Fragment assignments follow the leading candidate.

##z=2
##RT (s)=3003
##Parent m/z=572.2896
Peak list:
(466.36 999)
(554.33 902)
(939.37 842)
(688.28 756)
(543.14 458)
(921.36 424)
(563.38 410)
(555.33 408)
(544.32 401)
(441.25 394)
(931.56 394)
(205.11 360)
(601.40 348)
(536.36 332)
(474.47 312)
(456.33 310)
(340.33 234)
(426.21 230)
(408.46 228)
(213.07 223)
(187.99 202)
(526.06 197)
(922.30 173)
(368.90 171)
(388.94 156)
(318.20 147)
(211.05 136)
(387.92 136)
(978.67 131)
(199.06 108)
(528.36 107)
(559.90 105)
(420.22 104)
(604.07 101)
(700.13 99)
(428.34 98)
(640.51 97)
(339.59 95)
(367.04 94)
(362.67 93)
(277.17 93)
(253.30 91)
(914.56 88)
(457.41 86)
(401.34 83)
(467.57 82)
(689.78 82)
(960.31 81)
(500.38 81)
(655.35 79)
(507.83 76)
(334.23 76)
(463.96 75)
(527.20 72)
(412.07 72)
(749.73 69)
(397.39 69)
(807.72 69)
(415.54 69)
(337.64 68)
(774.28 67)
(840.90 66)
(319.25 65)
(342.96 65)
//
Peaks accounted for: 205.11 (y1 +W) | 318.20 (y2 +L) | 388.94 (y3 +A) | 601.40 (y5 +PD) | 688.28 (y6 +S) | 342.96 (b3 +DLN) | 456.33 (b4 +L) | 543.14 (b5 +S) | 939.37 (b9) | 211.05 (b2-H2O) | 526.06 (b5-NH3) | 921.36 (b9-H2O) | 428.34 (a4) | 563.38 (p-H2O++) | 457.41 (b4 isotope) | 527.20 (b5-NH3 isotope) | 922.30 (b9-H2O isotope)
Ranking:
1. DLNLSPDALW - 99%
Modified residues: none | Calculated monoisotopic mass: 1142.5608 Da | Precursor error: +3.4 ppm | Bond coverage: 6 of 9 | Organism: Anaerotignum neopropionicum | Precursor neutral mass: 1142.565 Da | Order not shown by the fragments: D1-N3, P6-D7

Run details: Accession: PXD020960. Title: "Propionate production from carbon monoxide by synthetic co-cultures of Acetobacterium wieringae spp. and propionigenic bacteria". The study's record names Acetobacterium wieringae and Anaerotignum neopropionicum DSM 3847. Sample details: strain: Acetobacterium wieringae strain JM + Anaerotignum neopropionicum DSM 3847; material: cell pellet; treatment: carbon monoxide with 20 mM acetate; medium: basal medium with 1 mM formate, 0.1 g/L yeast extract, 20 mM acetate, CO/N2/CO2 (50:30:20) headspace; time: day 15; extract: SDS lysate, in-gel trypsin digest; fraction: gel slice 1. Digestion protease: trypsin. Fragmentation: CID; instrument: LTQ Orbitrap. Expect fragment mass errors of up to 0.5 m/z.